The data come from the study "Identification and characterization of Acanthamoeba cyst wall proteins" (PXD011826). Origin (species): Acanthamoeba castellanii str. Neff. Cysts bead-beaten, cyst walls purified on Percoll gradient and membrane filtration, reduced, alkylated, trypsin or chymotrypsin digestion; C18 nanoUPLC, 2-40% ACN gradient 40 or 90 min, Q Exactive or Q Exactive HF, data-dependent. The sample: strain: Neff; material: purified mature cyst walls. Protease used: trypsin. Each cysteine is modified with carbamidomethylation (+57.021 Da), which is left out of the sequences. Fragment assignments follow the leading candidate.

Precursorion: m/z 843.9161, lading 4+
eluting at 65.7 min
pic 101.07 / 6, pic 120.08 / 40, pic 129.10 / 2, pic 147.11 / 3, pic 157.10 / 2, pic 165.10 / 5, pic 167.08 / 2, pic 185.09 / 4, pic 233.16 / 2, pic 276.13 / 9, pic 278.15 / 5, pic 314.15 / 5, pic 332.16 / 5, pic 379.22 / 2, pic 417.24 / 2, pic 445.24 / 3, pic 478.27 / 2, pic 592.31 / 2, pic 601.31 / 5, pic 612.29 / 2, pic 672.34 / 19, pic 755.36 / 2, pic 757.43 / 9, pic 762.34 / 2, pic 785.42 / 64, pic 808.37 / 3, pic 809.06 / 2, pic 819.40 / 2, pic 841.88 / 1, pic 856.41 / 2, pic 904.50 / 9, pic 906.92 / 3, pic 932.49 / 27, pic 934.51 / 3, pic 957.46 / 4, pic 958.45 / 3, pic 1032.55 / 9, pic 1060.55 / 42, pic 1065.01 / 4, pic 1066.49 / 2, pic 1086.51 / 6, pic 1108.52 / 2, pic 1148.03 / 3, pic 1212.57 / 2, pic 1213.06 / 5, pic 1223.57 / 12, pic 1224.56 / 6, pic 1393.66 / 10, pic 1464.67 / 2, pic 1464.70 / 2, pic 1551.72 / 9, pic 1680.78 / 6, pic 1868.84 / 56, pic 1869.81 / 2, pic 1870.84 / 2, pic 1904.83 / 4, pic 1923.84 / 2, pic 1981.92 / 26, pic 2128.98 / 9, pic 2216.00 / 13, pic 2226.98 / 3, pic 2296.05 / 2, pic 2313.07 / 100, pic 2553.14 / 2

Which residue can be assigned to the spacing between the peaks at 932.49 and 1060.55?
Gap 128.06: glutamine (Q), residue mass 128.06.

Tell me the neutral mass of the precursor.
3371.635 Da. Working: subtract the proton mass 1.00728 from the m/z, then multiply by 4.

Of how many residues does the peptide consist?
The peptide has 30 residues.

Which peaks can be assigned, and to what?
147.11 -> y1; 278.15 -> y2; 478.27 -> y4; 592.31 -> y5; 856.41 -> y7; 957.46 -> y8; 1086.51 -> y9; 1223.57 -> y10; 612.29 -> y10++; 1393.66 -> y12; 1464.70 -> y13; 1680.78 -> y15; 1868.84 -> y17; 1981.92 -> y18; 2128.98 -> y19; 1065.01 -> y19++; 2216.00 -> y20; 1108.52 -> y20++; 2313.07 -> y21; 601.31 -> b5; 672.34 -> b6; 785.42 -> b7; 932.49 -> b8; 1060.55 -> b9; 129.10 -> y1-H2O; 2296.05 -> y21-NH3; 1148.03 -> y21-H2O++; 1212.57 -> y22-NH3++; 757.43 -> a7; 904.50 -> a8; 1032.55 -> a9; 157.10 -> int(PS-CO); 167.08 -> int(PS-H2O); 185.09 -> int(PS); 276.13 -> int(FQ); 314.15 -> int(PSF-H2O); 332.16 -> int(PSF); 445.24 -> int(PSFL); 101.07 -> imm(Q); 120.08 -> imm(F)

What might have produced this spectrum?
- FRAPEALFQPSFLGMESAGIHETTYNSIMK: near certain, 99%